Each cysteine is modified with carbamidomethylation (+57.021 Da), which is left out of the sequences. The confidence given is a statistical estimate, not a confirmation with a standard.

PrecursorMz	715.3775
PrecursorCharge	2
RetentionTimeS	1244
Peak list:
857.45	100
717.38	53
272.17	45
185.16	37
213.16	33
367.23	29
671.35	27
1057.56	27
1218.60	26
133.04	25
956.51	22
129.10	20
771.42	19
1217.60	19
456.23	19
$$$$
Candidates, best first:
1. VICTVSVENGVPR, probability 0.99
Elemental formula: C60H104N18O20S
Monoisotopic mass: 1428.7395 Da
Precursor mass error: +0.7 ppm
Intensity explained: 76%
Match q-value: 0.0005
Residues whose order the peaks leave open: V1-I2, S6-V7, E8-V11, P12-R13
Peak annotations: 133.04 is immonium C(cam); 185.16 is a2; 213.16 is b2; 272.17 is y2; 456.23 is b4-H2O; 671.35 is y6; 857.45 is y8; 956.51 is y9; 1057.56 is y10; 1217.60 is y11; 1218.60 is y11 isotope

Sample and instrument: Metaproteomic analysis of biological traces recovered from historical garments to identify proteins from humans, microbes and other organisms. Thirteen textile samples were analysed. The sample: material: biological traces on historical clothing; extract: SDS-PAGE single band, trypsin digest. Digestion: trypsin. The instrument was Orbitrap Astral.